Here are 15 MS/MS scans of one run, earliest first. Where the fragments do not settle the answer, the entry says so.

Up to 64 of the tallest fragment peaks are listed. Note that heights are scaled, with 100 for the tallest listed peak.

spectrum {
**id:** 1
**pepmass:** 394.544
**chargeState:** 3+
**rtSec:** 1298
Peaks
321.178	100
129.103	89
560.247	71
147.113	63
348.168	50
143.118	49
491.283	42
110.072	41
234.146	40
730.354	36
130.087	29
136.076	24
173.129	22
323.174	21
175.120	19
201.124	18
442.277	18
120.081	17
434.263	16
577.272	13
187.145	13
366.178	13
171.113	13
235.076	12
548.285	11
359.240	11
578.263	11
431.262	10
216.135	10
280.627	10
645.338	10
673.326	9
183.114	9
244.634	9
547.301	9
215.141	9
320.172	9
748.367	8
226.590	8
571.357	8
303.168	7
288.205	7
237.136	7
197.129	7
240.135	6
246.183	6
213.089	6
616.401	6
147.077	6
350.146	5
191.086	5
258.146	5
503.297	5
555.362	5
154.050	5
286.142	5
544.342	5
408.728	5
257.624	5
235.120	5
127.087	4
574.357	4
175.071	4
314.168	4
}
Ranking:
* Q[Deamidated]VHPDIGISSK	98%
Intensity explained: 70%
Cleavages seen: 7 of 10
Assignments: 147.113 (y1+), 234.146 (y2+), 321.178 (y3+), 434.263 (y4+), 491.283 (y5+), 408.728 (y8++), 366.178 (b3+), 578.263 (b5+), 748.367 (b7+), 129.103 (y1-H2O+), 130.087 (y1-NH3+), 216.135 (y2-H2O+), 303.168 (y3-H2O+), 348.168 (b3-H2O+), 560.247 (b5-H2O+), 280.627 (b5-H2O++), 673.326 (b6-H2O+), 730.354 (b7-H2O+), 201.124 (a2+), 143.118 (int IG-CO), 147.077 (int SS-CO), 171.113 (int IG), 175.071 (int SS), 213.089 (int PD), 235.120 (int HP), 237.136 (int VH), 240.135 (int GIS-H2O), 258.146 (int GIS), 286.142 (int DIG), 350.146 (int HPD), 110.072 (H immonium)

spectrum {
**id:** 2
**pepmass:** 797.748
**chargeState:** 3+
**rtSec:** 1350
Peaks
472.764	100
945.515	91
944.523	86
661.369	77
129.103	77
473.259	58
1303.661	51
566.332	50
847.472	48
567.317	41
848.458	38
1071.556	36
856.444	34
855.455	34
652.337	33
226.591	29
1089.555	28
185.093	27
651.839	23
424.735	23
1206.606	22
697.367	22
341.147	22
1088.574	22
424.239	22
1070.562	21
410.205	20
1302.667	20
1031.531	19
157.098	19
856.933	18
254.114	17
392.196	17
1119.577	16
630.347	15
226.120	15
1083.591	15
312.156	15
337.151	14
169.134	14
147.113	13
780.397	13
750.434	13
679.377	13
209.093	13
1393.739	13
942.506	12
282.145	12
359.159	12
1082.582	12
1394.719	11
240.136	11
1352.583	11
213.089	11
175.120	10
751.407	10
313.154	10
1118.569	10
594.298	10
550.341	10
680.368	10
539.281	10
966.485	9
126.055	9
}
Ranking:
* EPQKPVPPSQPSSSPPPSPPPQ[Deamidated]K	85%
Intensity explained: 51%
Cleavages seen: 9 of 22
Source protein: Light-harvesting complex-like protein OHP2, chloroplastic (OHP2, Q9FEC1)
Taxon: Arabidopsis thaliana
Assignments: 147.113 (y1+), 567.317 (y5+), 751.407 (y7+), 848.458 (y8+), 424.735 (y8++), 945.515 (y9+), 473.259 (y9++), 1119.577 (y11+), 1206.606 (y12+), 1303.661 (y13+), 652.337 (y13++), 856.933 (y17++), 679.377 (b6+), 1088.574 (b10+), 129.103 (y1-H2O+), 209.093 (b2-H2O+), 337.151 (b3-H2O+), 282.145 (b5-NH3++), 661.369 (b6-H2O+), 942.506 (b9-H2O+), 1070.562 (b10-H2O+), 1071.556 (b10-NH3+), 157.098 (int PS-CO), 185.093 (int PS), 226.120 (int PQ), 313.154 (int PSQ), 359.159 (int PSSS), 410.205 (int PPSQ), 550.341 (int PQKPV)

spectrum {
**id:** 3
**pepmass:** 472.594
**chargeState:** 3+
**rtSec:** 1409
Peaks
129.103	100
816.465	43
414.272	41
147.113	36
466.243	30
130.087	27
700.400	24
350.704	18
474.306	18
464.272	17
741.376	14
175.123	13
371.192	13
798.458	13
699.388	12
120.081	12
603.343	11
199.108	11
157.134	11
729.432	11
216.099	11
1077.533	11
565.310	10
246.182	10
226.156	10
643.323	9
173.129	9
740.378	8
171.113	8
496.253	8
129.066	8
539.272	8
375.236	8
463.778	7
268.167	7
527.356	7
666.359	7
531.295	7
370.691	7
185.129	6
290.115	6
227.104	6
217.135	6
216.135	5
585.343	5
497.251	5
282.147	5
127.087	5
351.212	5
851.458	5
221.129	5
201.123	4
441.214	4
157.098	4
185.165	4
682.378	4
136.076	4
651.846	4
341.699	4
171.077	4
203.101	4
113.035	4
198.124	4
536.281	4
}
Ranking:
* LPKPQ[Deamidated]GQTVGSFR	45%
* LPKPQGQ[Deamidated]TVGSFR	35%
The site of the modification is ambiguous.
Assignments (best match): 466.243 (y4+), 565.310 (y5+), 666.359 (y6+), 1077.533 (y10+), 539.272 (y10++), 651.846 (y12++), 851.458 (b8+), 120.081 (F immonium)

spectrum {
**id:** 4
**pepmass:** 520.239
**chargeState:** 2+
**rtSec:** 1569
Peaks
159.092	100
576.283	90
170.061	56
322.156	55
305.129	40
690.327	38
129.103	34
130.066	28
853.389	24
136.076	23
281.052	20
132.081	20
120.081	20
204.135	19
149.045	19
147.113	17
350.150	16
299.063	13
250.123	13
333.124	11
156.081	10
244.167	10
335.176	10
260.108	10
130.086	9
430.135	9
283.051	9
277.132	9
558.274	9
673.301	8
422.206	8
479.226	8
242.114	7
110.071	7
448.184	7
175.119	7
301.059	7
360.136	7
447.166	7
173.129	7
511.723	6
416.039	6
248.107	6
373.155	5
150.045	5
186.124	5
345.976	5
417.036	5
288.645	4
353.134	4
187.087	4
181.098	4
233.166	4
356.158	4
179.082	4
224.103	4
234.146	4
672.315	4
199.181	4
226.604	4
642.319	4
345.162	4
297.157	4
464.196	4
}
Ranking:
* WYNPGSMGK	99%
Intensity explained: 57%
Cleavages seen: 8 of 8
Source protein: Photosystem I chlorophyll a/b-binding protein 3-1, chloroplastic (LHCA3, Q9SY97)
Taxon: Arabidopsis thaliana
Assignments: 147.113 (y1+), 204.135 (y2+), 335.176 (y3+), 422.206 (y4+), 479.226 (y5+), 576.283 (y6+), 288.645 (y6++), 690.327 (y7+), 853.389 (y8+), 350.150 (b2+), 464.196 (b3+), 129.103 (y1-H2O+), 130.086 (y1-NH3+), 186.124 (y2-H2O+), 558.274 (y6-H2O+), 672.315 (y7-H2O+), 673.301 (y7-NH3+), 447.166 (b3-NH3+), 322.156 (a2+), 511.723 (p-NH3++), 224.103 (int PGS-H2O), 242.114 (int PGS), 333.124 (int GSMG), 356.158 (int NPGS), 373.155 (int PGSM), 136.076 (Y immonium), 159.092 (W immonium)

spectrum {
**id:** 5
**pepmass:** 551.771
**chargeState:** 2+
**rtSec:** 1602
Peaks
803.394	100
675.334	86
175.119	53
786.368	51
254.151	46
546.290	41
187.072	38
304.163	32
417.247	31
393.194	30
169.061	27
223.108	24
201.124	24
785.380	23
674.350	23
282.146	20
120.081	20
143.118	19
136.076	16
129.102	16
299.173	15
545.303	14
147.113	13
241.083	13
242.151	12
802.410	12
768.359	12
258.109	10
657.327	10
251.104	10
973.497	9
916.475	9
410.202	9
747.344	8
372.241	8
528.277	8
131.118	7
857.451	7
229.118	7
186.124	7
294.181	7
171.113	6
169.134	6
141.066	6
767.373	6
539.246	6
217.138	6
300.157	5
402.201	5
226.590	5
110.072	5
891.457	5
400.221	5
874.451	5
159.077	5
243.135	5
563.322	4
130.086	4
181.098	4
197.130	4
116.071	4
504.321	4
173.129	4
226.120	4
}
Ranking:
* EGIQEQ[Deamidated]LER	99%
Intensity explained: 64%
Cleavages seen: 8 of 8
Source protein: ATP synthase subunit alpha, chloroplastic (atpA, P56757)
Taxon: Arabidopsis thaliana
Assignments: 175.119 (y1+), 304.163 (y2+), 417.247 (y3+), 546.290 (y4+), 675.334 (y5+), 803.394 (y6+), 402.201 (y6++), 916.475 (y7+), 973.497 (y8+), 187.072 (b2+), 300.157 (b3+), 400.221 (y3-NH3+), 528.277 (y4-H2O+), 657.327 (y5-H2O+), 785.380 (y6-H2O+), 786.368 (y6-NH3+), 393.194 (y6-H2O++), 169.061 (b2-H2O+), 282.146 (b3-H2O+), 410.202 (b4-H2O+), 539.246 (b5-H2O+), 159.077 (a2+), 143.118 (int GI-CO), 171.113 (int GI), 242.151 (int IQ), 243.135 (int Q[Deamidated]L), 258.109 (int QE), 299.173 (int GIQ)

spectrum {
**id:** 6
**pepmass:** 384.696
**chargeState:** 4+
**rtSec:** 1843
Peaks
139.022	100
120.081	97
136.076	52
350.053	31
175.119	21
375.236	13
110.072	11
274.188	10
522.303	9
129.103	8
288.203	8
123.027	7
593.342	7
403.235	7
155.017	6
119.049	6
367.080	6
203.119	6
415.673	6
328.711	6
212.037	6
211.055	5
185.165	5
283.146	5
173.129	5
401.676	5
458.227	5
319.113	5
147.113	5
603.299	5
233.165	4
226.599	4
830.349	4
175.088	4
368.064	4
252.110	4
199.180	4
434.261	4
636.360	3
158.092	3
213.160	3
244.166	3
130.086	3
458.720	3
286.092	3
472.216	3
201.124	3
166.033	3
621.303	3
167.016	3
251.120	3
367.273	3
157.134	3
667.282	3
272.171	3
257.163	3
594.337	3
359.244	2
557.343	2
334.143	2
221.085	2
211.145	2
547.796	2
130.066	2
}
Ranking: unknown

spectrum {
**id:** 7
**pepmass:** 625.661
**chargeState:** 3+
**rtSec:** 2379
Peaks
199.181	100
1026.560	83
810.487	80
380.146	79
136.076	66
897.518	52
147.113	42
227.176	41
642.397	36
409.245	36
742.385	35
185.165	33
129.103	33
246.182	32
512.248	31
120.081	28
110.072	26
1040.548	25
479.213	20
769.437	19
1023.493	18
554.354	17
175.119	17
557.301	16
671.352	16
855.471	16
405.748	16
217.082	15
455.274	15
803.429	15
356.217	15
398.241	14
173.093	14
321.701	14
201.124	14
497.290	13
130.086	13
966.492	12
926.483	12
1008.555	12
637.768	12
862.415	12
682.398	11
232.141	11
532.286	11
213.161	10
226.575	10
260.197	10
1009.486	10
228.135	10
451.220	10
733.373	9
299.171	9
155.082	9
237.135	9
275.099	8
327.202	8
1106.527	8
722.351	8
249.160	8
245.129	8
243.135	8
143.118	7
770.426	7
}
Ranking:
* RLNAVQSPFQ[Deamidated]DAESIAK	90%
Intensity explained: 15%
Cleavages seen: 7 of 16
Assignments: 147.113 (y1+), 733.373 (y7+), 862.415 (y8+), 1009.486 (y9+), 1106.527 (y10+), 455.274 (b4+), 682.398 (b6+), 769.437 (b7+), 129.103 (y1-H2O+), 130.086 (y1-NH3+), 201.124 (y2-NH3+), 120.081 (F immonium)

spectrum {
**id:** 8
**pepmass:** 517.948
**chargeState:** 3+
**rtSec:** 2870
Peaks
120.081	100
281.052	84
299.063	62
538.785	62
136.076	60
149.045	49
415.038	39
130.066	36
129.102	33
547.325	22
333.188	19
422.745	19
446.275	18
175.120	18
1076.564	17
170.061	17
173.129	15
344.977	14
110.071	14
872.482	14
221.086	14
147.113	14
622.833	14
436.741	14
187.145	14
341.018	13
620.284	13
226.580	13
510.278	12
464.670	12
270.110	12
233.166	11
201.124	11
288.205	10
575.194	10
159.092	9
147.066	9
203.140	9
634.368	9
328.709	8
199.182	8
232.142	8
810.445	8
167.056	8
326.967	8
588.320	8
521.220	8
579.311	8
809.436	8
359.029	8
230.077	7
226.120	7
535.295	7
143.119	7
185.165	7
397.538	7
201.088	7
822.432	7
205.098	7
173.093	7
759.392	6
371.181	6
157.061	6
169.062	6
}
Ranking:
* LNHHLSGLFGVSSLA	75%
Assignments: 203.140 (y2+), 759.392 (b7+), 872.482 (b8+), 436.741 (b8++), 510.278 (b9++), 1076.564 (b10+), 538.785 (b10++), 588.320 (b11++), 579.311 (b11-H2O++), 622.833 (b12-H2O++), 110.071 (H immonium), 120.081 (F immonium)

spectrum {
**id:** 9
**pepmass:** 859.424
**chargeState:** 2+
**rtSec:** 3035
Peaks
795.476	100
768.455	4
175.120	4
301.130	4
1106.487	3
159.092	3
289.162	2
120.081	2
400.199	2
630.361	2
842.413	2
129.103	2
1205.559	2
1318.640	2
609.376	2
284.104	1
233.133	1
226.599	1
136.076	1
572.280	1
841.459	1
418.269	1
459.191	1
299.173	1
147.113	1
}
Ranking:
* WNVLVEEEEGN[Deamidated]GTLK	80%
Assignments: 147.113 (y1+), 418.269 (y4+), 1106.487 (y10+), 1205.559 (y11+), 1318.640 (y12+), 301.130 (b2+), 400.199 (b3+), 129.103 (y1-H2O+), 284.104 (b2-NH3+), 159.092 (W immonium)

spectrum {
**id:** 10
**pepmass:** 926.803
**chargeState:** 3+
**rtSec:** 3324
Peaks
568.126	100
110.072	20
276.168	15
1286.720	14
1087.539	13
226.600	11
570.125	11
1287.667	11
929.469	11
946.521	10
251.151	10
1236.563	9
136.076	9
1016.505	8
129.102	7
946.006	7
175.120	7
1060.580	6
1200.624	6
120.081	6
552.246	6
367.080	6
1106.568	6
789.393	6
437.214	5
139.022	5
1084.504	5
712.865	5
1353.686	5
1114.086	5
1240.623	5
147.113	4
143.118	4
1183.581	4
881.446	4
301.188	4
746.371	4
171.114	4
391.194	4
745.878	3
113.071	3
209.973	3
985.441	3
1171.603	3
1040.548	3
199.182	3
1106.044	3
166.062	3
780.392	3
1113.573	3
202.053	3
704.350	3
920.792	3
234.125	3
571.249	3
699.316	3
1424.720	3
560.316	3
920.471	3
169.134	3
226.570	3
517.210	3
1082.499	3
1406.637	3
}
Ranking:
* GLEHDFSQAVVGIHSIASPQVVDDTR picked at isotope +1	99%
Intensity explained: 39%
Cleavages seen: 17 of 25
Assignments: 175.120 (y1+), 276.168 (y2+), 391.194 (y3+), 704.350 (y6+), 929.469 (y8+), 1016.505 (y9+), 1087.539 (y10+), 1200.624 (y11+), 1287.667 (y12+), 1424.720 (y13+), 712.865 (y13++), 1113.573 (y21++), 171.114 (b2+), 437.214 (b4+), 552.246 (b5+), 699.316 (b6+), 985.441 (b9+), 1084.504 (b10+), 1183.581 (b11+), 1353.686 (b13+), 745.878 (b14++), 789.393 (b15++), 881.446 (b17++), 780.392 (b15-H2O++), 143.118 (a2+), 920.471 (p-H2O+++), 920.792 (p-NH3+++), 110.072 (H immonium), 120.081 (F immonium)

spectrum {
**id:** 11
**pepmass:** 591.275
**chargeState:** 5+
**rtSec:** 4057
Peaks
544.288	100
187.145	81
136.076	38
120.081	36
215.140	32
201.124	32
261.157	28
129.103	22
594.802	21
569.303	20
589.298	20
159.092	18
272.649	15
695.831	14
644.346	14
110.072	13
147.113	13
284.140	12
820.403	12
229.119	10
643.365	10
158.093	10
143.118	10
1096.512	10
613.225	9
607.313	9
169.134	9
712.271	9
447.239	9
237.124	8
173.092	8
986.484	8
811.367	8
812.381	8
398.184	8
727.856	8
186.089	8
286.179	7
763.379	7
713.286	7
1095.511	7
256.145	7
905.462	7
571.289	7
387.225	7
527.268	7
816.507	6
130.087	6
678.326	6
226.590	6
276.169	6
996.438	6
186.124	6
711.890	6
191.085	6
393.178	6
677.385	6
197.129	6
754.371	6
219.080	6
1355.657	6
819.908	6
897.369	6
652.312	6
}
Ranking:
* DLFYGYDTLMENVSDPSHIDFAHHK picked at isotope +1	80%
* DLFYGYDTLMEN[Deamidated]VSDPSHIDFAHHK	5%
Deamidation and a 13C precursor both add about 1 Da.
Assignments (best match): 147.113 (y1+), 754.371 (y6+), 594.802 (y10++), 652.312 (y11++), 695.831 (y12++), 229.119 (b2+), 129.103 (y1-H2O+), 130.087 (y1-NH3+), 201.124 (a2+), 110.072 (H immonium), 120.081 (F immonium), 136.076 (Y immonium)

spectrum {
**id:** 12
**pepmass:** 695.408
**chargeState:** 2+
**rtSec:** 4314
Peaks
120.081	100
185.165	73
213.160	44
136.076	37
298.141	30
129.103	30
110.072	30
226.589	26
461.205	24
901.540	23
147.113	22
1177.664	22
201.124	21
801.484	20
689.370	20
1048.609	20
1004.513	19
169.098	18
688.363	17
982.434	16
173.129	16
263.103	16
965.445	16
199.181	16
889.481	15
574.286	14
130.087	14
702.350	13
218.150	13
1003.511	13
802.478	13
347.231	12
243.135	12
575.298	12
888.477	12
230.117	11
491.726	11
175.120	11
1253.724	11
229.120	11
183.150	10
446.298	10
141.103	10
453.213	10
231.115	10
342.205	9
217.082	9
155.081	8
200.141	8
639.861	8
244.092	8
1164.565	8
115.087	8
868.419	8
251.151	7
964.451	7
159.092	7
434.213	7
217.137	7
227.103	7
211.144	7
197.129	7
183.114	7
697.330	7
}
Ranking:
* VLEFNN[Deamidated]LLVSLK	55%
* VLEFN[Deamidated]NLLVSLK	40%
The site of the modification is ambiguous.
Assignments (best match): 147.113 (y1+), 347.231 (y3+), 446.298 (y4+), 901.540 (y8+), 1048.609 (y9+), 1177.664 (y10+), 213.160 (b2+), 342.205 (b3+), 129.103 (y1-H2O+), 130.087 (y1-NH3+), 185.165 (a2+), 120.081 (F immonium)

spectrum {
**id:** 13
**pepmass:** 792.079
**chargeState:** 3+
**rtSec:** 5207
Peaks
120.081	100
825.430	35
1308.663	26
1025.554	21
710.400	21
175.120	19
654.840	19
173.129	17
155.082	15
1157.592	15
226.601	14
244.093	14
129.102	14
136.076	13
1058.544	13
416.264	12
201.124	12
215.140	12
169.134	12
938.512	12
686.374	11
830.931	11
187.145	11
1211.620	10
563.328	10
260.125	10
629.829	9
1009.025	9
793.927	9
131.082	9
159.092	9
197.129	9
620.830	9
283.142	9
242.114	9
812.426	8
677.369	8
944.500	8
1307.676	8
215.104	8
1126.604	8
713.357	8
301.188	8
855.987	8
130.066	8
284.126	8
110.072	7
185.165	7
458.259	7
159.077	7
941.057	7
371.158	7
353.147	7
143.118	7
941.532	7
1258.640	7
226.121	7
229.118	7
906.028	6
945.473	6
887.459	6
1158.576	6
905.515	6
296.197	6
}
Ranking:
* SATVENLIEAGYHSWSN[Deamidated]LLLR	25%
* KSQLMSKLEEAIEVENELGAR	5%
* SATVENLIEAGYHSWSNLLLR picked at isotope +1	5%
Assignments (best match): 175.120 (y1+), 1126.604 (y9+), 159.077 (b2+), 260.125 (b3+), 242.114 (b3-H2O+), 131.082 (a2+), 110.072 (H immonium), 136.076 (Y immonium), 159.092 (W immonium)

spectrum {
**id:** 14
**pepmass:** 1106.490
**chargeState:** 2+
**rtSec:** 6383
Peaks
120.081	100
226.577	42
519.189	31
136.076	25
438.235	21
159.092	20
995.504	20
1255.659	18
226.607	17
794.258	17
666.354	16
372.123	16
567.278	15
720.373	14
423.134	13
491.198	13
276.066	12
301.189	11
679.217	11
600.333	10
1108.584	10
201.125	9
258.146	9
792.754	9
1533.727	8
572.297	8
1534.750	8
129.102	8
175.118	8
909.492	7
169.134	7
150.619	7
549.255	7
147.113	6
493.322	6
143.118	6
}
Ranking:
* C[Pyro-carbamidomethyl]LDFC[Carbamidomethyl]DYFLTEVVEYQK	70%
Assignments: 147.113 (y1+), 438.235 (y3+), 567.278 (y4+), 666.354 (y5+), 995.504 (y8+), 1108.584 (y9+), 1255.659 (y10+), 1533.727 (y12+), 372.123 (b3+), 519.189 (b4+), 679.217 (b5+), 794.258 (b6+), 129.102 (y1-H2O+), 258.146 (y2-NH3+), 491.198 (a4+), 276.066 (int C[Carbamidomethyl]D), 423.134 (int DFC[Carbamidomethyl]), 120.081 (F immonium), 136.076 (Y immonium)

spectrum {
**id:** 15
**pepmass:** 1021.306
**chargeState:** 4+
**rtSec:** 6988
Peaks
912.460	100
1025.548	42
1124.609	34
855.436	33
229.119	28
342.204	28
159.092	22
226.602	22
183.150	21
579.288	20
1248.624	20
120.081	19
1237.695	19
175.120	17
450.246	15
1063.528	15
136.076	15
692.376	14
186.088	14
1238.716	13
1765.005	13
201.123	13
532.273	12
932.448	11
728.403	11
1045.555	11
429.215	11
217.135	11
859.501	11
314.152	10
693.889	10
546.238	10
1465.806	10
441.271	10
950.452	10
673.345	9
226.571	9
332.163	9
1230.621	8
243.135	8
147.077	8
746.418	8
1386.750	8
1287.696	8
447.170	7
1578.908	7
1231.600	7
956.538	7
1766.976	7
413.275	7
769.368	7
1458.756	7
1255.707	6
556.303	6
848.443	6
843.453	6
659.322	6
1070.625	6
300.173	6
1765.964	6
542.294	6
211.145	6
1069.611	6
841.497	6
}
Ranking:
* VELVDGSSYLGQPLPFSISTLIWIEVLVIGYIEFQR picked at isotope +1	98%
Intensity explained: 72%
Cleavages seen: 19 of 35
Assignments: 175.120 (y1+), 450.246 (y3+), 579.288 (y4+), 692.376 (y5+), 855.436 (y6+), 912.460 (y7+), 1025.548 (y8+), 1124.609 (y9+), 1237.695 (y10+), 1465.806 (y12+), 1578.908 (y13+), 229.119 (b2+), 342.204 (b3+), 441.271 (b4+), 556.303 (b5+), 950.452 (b9+), 1063.528 (b10+), 1248.624 (b12+), 1458.756 (b14+), 769.368 (b8-H2O+), 932.448 (b9-H2O+), 1230.621 (b12-H2O+), 1231.600 (b12-NH3+), 201.123 (a2+), 413.275 (a4+), 183.150 (int PL-CO), 186.088 (int GQ), 211.145 (int PL), 243.135 (int EL), 300.173 (int IW), 314.152 (int PFS-H2O), 332.163 (int PFS), 429.215 (int WIE), 120.081 (F immonium), 136.076 (Y immonium), 159.092 (W immonium)

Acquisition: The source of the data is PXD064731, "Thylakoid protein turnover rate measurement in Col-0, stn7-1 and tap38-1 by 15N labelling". Material from Arabidopsis thaliana was analysed. Sample conditions: strain: Col-0; genotype: wild type; treatment: 15N metabolic labelling. Digestion enzyme: trypsin. Recorded with HCD fragmentation (instrument: Orbitrap Exploris 240).